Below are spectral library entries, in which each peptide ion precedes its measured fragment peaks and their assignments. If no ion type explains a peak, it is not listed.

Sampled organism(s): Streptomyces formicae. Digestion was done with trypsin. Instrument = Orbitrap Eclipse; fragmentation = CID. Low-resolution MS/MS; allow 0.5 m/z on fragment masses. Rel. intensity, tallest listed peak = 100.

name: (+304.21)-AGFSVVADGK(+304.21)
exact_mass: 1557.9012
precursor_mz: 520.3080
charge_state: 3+
|Product m/z|Intensity|assignment|
|---:|---:|---:|
|433.21|79|b2 or b6 2+|
|451.31|92|y1|
|468.74|100|b7 2+|
|508.25|56|y2|
|554.76|35|b9 2+ or y8-H2O 2+|
|563.75|23|y8 2+|
|623.35|42|y3|
|694.48|25|y4|
ID confidence: very strong

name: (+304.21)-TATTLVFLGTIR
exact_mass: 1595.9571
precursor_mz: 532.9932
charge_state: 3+
|Product m/z|Intensity|assignment|
|---:|---:|---:|
|288.22|3|y2|
|389.26|9|y3|
|428.27|8|y4-H2O|
|446.40|100|y4 or b6 2+|
|519.81|31|b7 2+|
|559.38|10|y5|
|576.31|33|b8 2+|
|605.33|11|b9 2+|
|679.32|3|b4|
|706.43|14|y6|
|792.52|5|b5|
|891.55|4|b6|
ID confidence: very strong

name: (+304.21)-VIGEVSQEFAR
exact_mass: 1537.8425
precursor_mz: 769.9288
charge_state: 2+
|Product m/z|Intensity|assignment|
|---:|---:|---:|
|376.31|15|a1|
|393.22|11|y3|
|404.31|53|b1|
|505.29|8|y4-NH3|
|517.46|29|b2|
|522.19|5|y4|
|574.36|6|b3|
|675.43|6|a4|
|703.41|23|b4|
|737.41|15|y6|
|760.95|26|precursor-H2O 2+|
|802.52|23|b5|
|803.43|3|b5 13C|
|836.46|28|y7|
|889.44|4|b6|
|965.45|8|y8|
|1022.51|56|y9|
|1023.47|7|y9 13C|
|1135.64|100|y10|
|1136.59|18|y10 13C|
|1146.70|24|b8|
|1293.73|8|b9|
|1364.79|13|b10|
|1365.74|5|b10 13C|
ID confidence: very strong

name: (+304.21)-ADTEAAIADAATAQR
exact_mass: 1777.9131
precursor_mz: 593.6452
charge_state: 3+
|Product m/z|Intensity|assignment|
|---:|---:|---:|
|303.16|18|y2|
|374.22|32|y3|
|375.09|5|y3 13C|
|396.70|19|b5 2+|
|458.71|5|y9 2+|
|475.19|65|y4|
|488.71|100|b7 2+|
|524.26|75|b8 2+|
|546.23|34|y5|
|572.79|8|b9-H2O 2+|
|581.88|14|b9 2+|
|617.30|74|y6|
|652.89|82|b11 2+|
|703.80|21|b12 2+|
|714.35|7|y7-H2O|
|715.26|9|y7-NH3|
|729.85|50|b13-H2O 2+|
|732.33|36|y7|
|733.29|9|y7 13C|
|739.15|10|b13 2+|
|792.46|6|b5|
|803.36|44|y8|
|804.24|10|y8 13C|
|863.35|40|b6|
|864.34|12|b6 13C|
|916.56|7|y9|
ID confidence: very strong